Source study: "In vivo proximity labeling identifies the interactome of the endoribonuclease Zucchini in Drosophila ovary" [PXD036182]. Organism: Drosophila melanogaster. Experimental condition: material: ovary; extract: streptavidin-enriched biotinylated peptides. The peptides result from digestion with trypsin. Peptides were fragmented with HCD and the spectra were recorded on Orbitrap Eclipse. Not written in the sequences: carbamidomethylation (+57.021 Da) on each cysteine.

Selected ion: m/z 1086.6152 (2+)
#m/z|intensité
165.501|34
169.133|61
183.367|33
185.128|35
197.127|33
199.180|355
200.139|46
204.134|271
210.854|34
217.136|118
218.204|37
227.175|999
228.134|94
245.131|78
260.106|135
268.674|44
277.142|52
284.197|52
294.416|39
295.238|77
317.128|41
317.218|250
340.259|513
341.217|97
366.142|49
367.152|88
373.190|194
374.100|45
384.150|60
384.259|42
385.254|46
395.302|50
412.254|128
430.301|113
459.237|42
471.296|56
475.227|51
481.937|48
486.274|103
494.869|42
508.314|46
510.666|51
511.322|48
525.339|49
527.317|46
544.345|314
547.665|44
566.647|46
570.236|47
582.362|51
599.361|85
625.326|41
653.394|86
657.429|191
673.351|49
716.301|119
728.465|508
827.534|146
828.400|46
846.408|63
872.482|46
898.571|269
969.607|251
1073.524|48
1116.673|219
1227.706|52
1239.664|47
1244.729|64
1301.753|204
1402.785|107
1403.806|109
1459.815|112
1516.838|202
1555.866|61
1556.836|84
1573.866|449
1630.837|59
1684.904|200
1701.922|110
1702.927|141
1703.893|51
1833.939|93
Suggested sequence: ILLMQGGGTGQFAAVALNLIGK, 0.99
PTMs: none | Elemental formula: C98H166N26O27S | Precursor mass error: +1.0 ppm | From protein: Phosphoserine aminotransferase (Psat, Q9VAN0) | Position in protein: 67-88 | Protein's organism: Drosophila melanogaster | Observed mass: 2171.216 Da
Assignments: {"int AL": 185.128, "a2": 199.180, "int LN-CO": 200.139, "y2": 204.134, "int LM-CO": 217.136, "b2": 227.175, "int LN": 228.134, "int LM": 245.131, "int MQ": 260.106, "int VAL": 284.197, "int MQG": 317.128, "y3": 317.218, "b3": 340.259, "int LNL": 341.217, "int LMQ": 373.190, "int ALNL": 412.254, "y4": 430.301, "b4": 471.296, "int LLMQ": 486.274, "y5-NH3": 527.317, "y5": 544.345, "b5": 599.361, "y6": 657.429, "y7": 728.465, "y8": 827.534, "y9": 898.571, "y10": 969.607, "y11": 1116.673, "y12-NH3": 1227.706, "y12": 1244.729, "y13": 1301.753, "y15": 1459.815, "y16": 1516.838, "y17-H2O": 1555.866, "y17-NH3": 1556.836, "y17": 1573.866, "y18-NH3": 1684.904, "y18": 1701.922, "y18 M+1": 1702.927}